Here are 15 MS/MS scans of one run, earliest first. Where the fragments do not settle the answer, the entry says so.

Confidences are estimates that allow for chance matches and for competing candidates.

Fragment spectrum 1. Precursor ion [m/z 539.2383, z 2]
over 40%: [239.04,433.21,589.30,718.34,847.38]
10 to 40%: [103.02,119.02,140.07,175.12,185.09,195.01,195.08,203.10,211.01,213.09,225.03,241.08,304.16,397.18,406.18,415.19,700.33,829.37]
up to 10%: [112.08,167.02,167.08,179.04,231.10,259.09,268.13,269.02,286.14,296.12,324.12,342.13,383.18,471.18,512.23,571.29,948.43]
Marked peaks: {"y1 +R": 175.12, "y2 +E": 304.16, "y3 +E": 433.21, "y4 +K(+27.99)": 589.30, "y5 +E": 718.34, "y6 +E": 847.38, "y7 +T": 948.43, "b2 +ET": 231.10, "y3-H2O": 415.19, "y4-H2O": 571.29, "y5-H2O": 700.33, "y6-H2O": 829.37, "b2-H2O": 213.09, "b3-H2O": 342.13, "b4-H2O": 471.18, "a2": 203.10, "internal EE-H2O": 241.08, "internal EE": 259.09, "internal EK(+27.99)-H2O": 268.13, "internal EK(+27.99)": 286.14}
Proposed peptide: ETEEK(+27.99)EER
Confidence: 90%
Calculated monoisotopic mass: 1076.4622 Da
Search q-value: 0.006

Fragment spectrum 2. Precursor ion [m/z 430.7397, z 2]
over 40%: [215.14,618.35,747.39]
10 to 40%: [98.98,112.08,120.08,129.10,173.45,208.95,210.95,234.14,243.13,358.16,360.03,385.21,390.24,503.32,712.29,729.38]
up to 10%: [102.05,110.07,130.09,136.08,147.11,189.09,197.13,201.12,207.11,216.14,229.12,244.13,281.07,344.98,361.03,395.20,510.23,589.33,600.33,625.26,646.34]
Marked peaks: {"y1 +K": 147.11, "y2 +S": 234.14, "y3 +K(+27.99)": 390.24, "y4 +L": 503.32, "y5 +D": 618.35, "y6 +E": 747.39, "b2 +LE": 243.13, "b3 +D": 358.16, "y1-H2O": 129.10, "y1-NH3": 130.09, "y2-H2O": 216.14, "y5-H2O": 600.33, "y6-H2O": 729.38, "a2": 215.14, "internal DL-CO": 201.12, "internal DL": 229.12, "internal K(+27.99)S": 244.13, "internal DLK(+27.99)": 385.21, "immonium E": 102.05}
Proposed peptide: LEDLK(+27.99)SK
Confidence: 75%
Other candidates: LEDLKS(+27.99)K, probability 10%; anything else, probability 15%

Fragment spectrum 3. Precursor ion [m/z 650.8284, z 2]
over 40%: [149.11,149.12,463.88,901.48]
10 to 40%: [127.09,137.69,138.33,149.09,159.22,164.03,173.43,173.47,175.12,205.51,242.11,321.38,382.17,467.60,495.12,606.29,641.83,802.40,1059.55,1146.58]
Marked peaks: {"y1 +R": 175.12, "y7": 802.40, "y8 +V": 901.48, "y10 +GT": 1059.55, "y11 +S": 1146.58, "b3 +GPS": 242.11, "b5-H2O": 382.17, "a2": 127.09, "parent-H2O++": 641.83}
Proposed peptide: GPSGTVS(+27.99)EAQLAR
Confidence: 35%
Other candidates: anything else, probability 65%

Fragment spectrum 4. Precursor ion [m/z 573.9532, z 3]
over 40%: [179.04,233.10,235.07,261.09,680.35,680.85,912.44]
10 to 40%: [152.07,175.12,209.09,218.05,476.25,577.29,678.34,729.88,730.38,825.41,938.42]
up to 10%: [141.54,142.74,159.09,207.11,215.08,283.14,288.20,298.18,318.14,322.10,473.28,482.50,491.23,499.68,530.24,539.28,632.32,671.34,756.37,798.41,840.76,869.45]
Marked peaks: {"y6": 798.41, "y7 +A": 869.45, "y9++ +AH": 539.28, "y12++ +PGQ": 680.35, "y13++ +V": 729.88, "b2 +C(+58.01)V": 261.09, "y12-H2O++": 671.34, "a2": 233.10, "internal PGQ": 283.14, "immonium W": 159.09, "y12++ isotope": 680.85, "y13++ isotope": 730.38}
Proposed peptide: C(+58.01)VVPGQAHAQVTWHK with an M+1 precursor
Confidence: 65%
Other candidates: anything else, probability 35%

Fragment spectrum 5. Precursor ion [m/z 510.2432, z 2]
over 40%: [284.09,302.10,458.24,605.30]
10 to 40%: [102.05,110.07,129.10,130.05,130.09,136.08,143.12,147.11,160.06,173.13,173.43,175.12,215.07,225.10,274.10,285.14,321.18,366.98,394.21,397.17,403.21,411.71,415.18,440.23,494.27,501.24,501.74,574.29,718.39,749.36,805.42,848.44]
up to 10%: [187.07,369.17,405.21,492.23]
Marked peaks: {"y1 +K": 147.11, "y3 +SS": 321.18, "y4 +H": 458.24, "y5 +F": 605.30, "y6 +L": 718.39, "y7 +S": 805.42, "y7++": 403.21, "b2 +(+27.99)-GE": 215.07, "b3 +S": 302.10, "b4 +L": 415.18, "y1-H2O": 129.10, "y1-NH3": 130.09, "y4-H2O": 440.23, "y7-H2O++": 394.21, "b3-H2O": 284.09, "b4-H2O": 397.17, "a2": 187.07, "a3": 274.10, "parent-H2O++": 501.24, "internal HS": 225.10, "internal FH": 285.14, "immonium E": 102.05, "immonium H": 110.07}
Proposed peptide: (+27.99)-GESLFHSSK
Confidence: 90%
Calculated monoisotopic mass: 1018.4720 Da
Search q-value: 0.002

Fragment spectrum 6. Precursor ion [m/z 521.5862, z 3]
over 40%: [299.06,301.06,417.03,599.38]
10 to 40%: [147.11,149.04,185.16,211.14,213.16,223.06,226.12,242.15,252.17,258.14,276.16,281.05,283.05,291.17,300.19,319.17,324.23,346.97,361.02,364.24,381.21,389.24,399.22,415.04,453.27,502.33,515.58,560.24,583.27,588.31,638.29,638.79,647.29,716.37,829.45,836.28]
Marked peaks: {"y1 +K": 147.11, "y2 +E": 276.16, "y3 +L": 389.24, "y4 +L": 502.33, "y5 +P": 599.38, "y5++": 300.19, "y6++ +K": 364.24, "y10++": 647.29, "b3 +(+27.99)-LKE": 399.22, "b4 +C(+58.01)": 560.24, "b6 +C(+58.01)D": 836.28, "y2-H2O": 258.14, "y10-H2O++": 638.29, "b2-H2O": 252.17, "b3-H2O": 381.21, "parent-H2O+++": 515.58, "internal PL": 211.14, "internal PLL": 324.23, "internal PLLE": 453.27, "y10-H2O++ isotope": 638.79}
Proposed peptide: (+27.99)-LKEC(+58.01)C(+58.01)DKPLLEK
Confidence: 90%
Calculated monoisotopic mass: 1561.7368 Da
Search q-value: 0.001
Species: Bos taurus

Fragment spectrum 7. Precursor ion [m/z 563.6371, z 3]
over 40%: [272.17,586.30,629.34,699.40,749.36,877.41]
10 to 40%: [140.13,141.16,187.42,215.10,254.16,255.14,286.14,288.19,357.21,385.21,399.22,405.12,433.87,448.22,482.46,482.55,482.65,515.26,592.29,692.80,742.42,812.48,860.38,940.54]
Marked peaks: {"y2 +PR": 272.17, "y4 +NE": 515.26, "y5 +A": 586.30, "y6 +Y": 749.36, "y7 +Q": 877.41, "b6": 699.40, "b7 +I": 812.48, "b8 +Q": 940.54, "y2-H2O": 254.16, "y2-NH3": 255.14, "y7-NH3": 860.38}
Proposed peptide: K(+58.01)TQVALIQYANEPR
Confidence: 35%
Other candidates: anything else, probability 65%

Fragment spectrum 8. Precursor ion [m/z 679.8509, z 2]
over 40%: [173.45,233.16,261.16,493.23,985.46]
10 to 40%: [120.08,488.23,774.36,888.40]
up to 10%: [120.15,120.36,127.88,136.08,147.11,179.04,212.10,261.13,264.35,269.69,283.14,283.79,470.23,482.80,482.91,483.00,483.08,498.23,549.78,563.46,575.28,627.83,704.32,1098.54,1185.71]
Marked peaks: {"y1 +K": 147.11, "y4 +PES(+27.99)": 488.23, "y7 +ASQ": 774.36, "y8 +N": 888.40, "y9 +P": 985.46, "y9++": 493.23, "y10 +I": 1098.54, "y10++": 549.78, "b2 +FL": 261.16, "y4-H2O": 470.23, "a2": 233.16, "internal PN": 212.10, "internal PNA": 283.14, "internal PNASQ": 498.23, "immonium F": 120.08}
Proposed peptide: FLIPNASQPES(+27.99)K
Confidence: 85%
Other candidates: anything else, probability 15%
Calculated monoisotopic mass: 1357.6878 Da
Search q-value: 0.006
Species: Mus musculus

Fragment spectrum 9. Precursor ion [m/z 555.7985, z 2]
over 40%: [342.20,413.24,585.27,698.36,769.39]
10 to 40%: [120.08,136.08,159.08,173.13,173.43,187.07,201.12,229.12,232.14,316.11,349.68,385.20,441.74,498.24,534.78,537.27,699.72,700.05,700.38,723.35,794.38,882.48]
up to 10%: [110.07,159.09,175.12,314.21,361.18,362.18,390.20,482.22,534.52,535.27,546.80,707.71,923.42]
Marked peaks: {"y1 +R": 175.12, "y2 +G": 232.14, "y3 +E": 361.18, "y4 +H": 498.24, "y5 +S": 585.27, "y6 +L": 698.36, "y6++": 349.68, "y7 +A": 769.39, "y7++": 385.20, "y8 +L": 882.48, "y8++": 441.74, "b2 +(+27.99)-SI": 229.12, "b3 +L": 342.20, "b4 +A": 413.24, "a2": 201.12, "a3": 314.21, "parent-H2O++": 546.80, "internal EG-CO": 159.08, "internal EG": 187.07, "immonium H": 110.07}
Proposed peptide: (+27.99)-SILALSHEGR
Confidence: 75%
Other candidates: S(+27.99)ILALSHEGR, probability 15%
Species: Mus musculus

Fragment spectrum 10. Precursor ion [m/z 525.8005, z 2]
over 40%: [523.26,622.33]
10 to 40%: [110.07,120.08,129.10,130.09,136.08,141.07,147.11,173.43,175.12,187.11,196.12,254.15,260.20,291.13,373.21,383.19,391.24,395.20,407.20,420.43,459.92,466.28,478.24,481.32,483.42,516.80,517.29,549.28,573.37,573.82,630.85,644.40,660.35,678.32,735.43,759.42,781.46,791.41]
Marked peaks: {"y1 +K": 147.11, "y2 +I": 260.20, "y5 +AEL": 573.37, "y6 +A": 644.40, "y7 +H": 781.46, "y7++": 391.24, "b3 +(+27.99)-LQH": 407.20, "b4 +A": 478.24, "b5 +A": 549.28, "b6 +E": 678.32, "b7 +L": 791.41, "y1-H2O": 129.10, "y1-NH3": 130.09, "parent-H2O++": 516.80, "parent-NH3++": 517.29, "immonium H": 110.07}
Proposed peptide: (+27.99)-LQHAAELIK
Confidence: 90%
Calculated monoisotopic mass: 1049.5869 Da
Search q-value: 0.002
Species: Mus musculus

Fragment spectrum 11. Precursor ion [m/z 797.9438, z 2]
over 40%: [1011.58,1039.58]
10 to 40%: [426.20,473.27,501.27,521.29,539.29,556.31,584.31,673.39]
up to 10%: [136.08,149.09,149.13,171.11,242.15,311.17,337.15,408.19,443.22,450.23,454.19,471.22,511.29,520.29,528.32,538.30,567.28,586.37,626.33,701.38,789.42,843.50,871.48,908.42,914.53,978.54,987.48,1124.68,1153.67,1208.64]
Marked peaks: {"y5": 473.27, "y7 +S(+27.99)L": 701.38, "y9 +GI": 871.48, "y11 +PA": 1039.58, "y11++": 520.29, "b2 +LG": 171.11, "b3 +A": 242.15, "b5 +SN": 443.22, "b6 +L": 556.31, "y11-H2O++": 511.29, "b4-H2O": 311.17, "b5-NH3": 426.20, "b6-H2O": 538.30, "b6-NH3": 539.29}
Proposed peptide: LGASNLPAGIS(+27.99)LPASAK
Confidence: 35%
Other candidates: LGAS(+27.99)NLPAGISLPASAK, probability 5%; LGASNLPAGISLPAS(+27.99)AK, probability 5%; anything else, probability 55%

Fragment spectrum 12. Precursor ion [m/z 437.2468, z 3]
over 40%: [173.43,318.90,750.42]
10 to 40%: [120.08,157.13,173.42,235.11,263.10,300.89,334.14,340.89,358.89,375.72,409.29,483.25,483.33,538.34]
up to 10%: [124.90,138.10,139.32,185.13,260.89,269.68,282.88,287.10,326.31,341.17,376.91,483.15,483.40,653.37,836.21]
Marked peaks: {"y4": 538.34, "y4++": 269.68, "y5 +D": 653.37, "y6 +P": 750.42, "y6++": 375.72, "b2 +LA": 185.13, "a2": 157.13, "internal ADF": 334.14, "immonium F": 120.08}
Proposed peptide: LADFIPDHLLR
Confidence: 85%
Other candidates: anything else, probability 15%
Calculated monoisotopic mass: 1308.7190 Da
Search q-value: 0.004
Species: Mus musculus

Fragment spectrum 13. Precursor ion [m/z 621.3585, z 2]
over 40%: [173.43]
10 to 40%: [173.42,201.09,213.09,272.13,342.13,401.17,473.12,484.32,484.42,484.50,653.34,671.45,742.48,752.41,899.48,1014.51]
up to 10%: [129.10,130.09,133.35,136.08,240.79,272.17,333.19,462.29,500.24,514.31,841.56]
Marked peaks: {"y6": 671.45, "y7 +A": 742.48, "y8 +V": 841.56, "b2 +(+27.99)-TA": 201.09, "b3 +A": 272.13, "b4 +E": 401.17, "b5 +V": 500.24, "y1-H2O": 129.10, "y1-NH3": 130.09}
Proposed peptide: (+27.99)-TAAEVAGQLIIK
Confidence: 35%
Other candidates: anything else, probability 65%

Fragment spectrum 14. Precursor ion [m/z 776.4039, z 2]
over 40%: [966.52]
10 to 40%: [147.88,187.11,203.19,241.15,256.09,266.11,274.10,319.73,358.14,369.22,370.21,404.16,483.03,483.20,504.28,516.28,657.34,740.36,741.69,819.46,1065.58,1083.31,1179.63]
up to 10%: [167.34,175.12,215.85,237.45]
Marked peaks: {"y1 +R": 175.12, "y4 +LTS(+27.99)": 504.28, "y7 +TTI": 819.46, "y8 +F": 966.52, "y9 +V": 1065.58, "y10 +N": 1179.63, "b3 +GTD": 274.10, "b3-H2O": 256.09}
Proposed peptide: GTDVNVFTTILTS(+27.99)R
Confidence: 60%
Other candidates: GTDVNVFTTILT(+27.99)SR, probability 25%; anything else, probability 15%
Species: Mus musculus

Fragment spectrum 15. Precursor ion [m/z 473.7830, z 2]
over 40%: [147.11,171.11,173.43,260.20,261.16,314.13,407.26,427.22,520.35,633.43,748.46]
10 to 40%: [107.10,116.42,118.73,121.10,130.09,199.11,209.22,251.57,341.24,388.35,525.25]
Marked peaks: {"y1 +K": 147.11, "y2 +L": 260.20, "y3 +F": 407.26, "y4 +L": 520.35, "y5 +L": 633.43, "y6 +D": 748.46, "b2 +(+27.99)-GL": 199.11, "b3 +D": 314.13, "b4 +L": 427.22, "y1-NH3": 130.09, "a2": 171.11, "internal LF": 261.16}
Proposed peptide: (+27.99)-GLDLLFLK
Confidence: 90%
Calculated monoisotopic mass: 945.5535 Da
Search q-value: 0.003

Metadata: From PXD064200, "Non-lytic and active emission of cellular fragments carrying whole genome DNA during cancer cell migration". Origin (species): Mus musculus. EV proteins from 200 ml conditioned medium; 20 µg in-gel stacking, DTT reduction, alkylation, trypsin; C18 nanoLC 3 h gradient; Orbitrap Fusion DDA, MS1 120k, HCD 15k, top speed. Digestion protease: trypsin. The measurements were made on Orbitrap Fusion.